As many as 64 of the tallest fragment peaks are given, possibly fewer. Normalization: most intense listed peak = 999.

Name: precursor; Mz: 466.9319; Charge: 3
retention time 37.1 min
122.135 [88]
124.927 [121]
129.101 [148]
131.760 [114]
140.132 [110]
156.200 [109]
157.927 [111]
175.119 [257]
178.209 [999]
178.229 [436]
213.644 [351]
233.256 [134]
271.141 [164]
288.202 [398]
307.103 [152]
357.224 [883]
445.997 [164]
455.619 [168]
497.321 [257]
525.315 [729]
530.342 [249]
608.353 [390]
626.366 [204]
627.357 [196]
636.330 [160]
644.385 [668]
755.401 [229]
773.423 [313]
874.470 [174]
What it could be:
1. RLSPATENK(gg)LR	very high, 99%
Chemical formula: C58H103N21O19 | Error: -0.0 ppm | Matched intensity: 58% | Cleavages seen: 7 of 10 | Protein match: Nuclear pore complex protein Nup93 (NUP93, Q8N1F7) | Species: Homo sapiens | Neutral mass: 1397.774 Da | Order not fixed by the main ion series: R1-S3, P4-A5
Fragment ions: 175.119: y1, 288.202: y2, 357.224: b3, 497.321: a5, 525.315: b5, 530.342: y3, 608.353: b6-H2O, 626.366: b6, 627.357: y4-NH3, 644.385: y4, 755.401: b7, 773.423: y5, 874.470: y6

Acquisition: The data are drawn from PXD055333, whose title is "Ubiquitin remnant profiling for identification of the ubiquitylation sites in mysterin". The sample originates from Homo sapiens. Experimental condition: strain: HEK293T; material: cells; genotype: mysterin ATPase mutant (K2426A/K2775A) overexpression; extract: K-ε-GG ubiquitin remnant peptide enrichment. Proteins were digested with trypsin. Fragmentation: HCD; instrument: Orbitrap Fusion Lumos.